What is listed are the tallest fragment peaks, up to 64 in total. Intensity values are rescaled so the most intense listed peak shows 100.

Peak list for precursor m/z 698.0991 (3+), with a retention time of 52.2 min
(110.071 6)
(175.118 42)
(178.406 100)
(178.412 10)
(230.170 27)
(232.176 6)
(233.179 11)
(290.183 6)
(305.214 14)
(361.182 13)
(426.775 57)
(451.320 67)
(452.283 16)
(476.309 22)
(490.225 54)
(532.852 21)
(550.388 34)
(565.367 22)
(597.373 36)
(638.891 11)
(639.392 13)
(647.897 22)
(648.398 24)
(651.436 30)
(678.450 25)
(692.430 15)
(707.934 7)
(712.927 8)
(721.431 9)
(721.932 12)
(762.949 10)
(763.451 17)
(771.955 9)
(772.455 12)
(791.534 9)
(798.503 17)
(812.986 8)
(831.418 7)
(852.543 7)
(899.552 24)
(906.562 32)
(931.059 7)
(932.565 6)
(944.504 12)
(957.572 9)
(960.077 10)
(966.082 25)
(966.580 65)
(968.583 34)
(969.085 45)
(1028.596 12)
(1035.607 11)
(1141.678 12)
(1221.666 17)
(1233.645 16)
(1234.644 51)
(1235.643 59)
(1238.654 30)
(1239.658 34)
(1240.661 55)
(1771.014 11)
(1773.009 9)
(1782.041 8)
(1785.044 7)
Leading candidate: [+304.2071]-K[+304.2071]DVLETFTVK[+304.2071]
Probability correct: 99%
Molecular formula: C78[13C]21H165N15[15N]6O26 | Monoisotopic mass: 2091.2761 Da | Intensity explained: 35% | Bonds covered: 8 of 9 | Organism: Homo sapiens | Neutral mass: 2091.275 Da | Residues the ladder does not order: K1-D2
Fragment matches:
* 305.21 = cleaved tag
* 426.78 = b2^2+
* 451.32 = y1
* 476.31 = b3^2+
* 532.85 = b4^2+
* 550.39 = y2
* 597.37 = b5^2+
* 638.89 = b6-H2O^2+
* 639.39 = b6-H2O^2+ iso1
* 647.90 = b6^2+
* 648.40 = b6^2+ iso1
* 651.44 = y3
* 692.43 = precursor-NH3^3+
* 721.43 = b7^2+
* 721.93 = b7^2+ iso1
* 762.95 = b8-H2O^2+
* 763.45 = b8-H2O^2+ iso1
* 771.96 = b8^2+
* 772.46 = b8^2+ iso1
* 798.50 = y4
* 852.54 = b2
* 899.55 = y5
* 1028.60 = y6
* 1141.68 = y7

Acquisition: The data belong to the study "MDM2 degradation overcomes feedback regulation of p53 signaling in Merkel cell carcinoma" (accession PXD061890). Origin (species): Homo sapiens. Digestion protease: trypsin. Note that the data were acquired on Orbitrap Fusion Lumos with HCD fragmentation.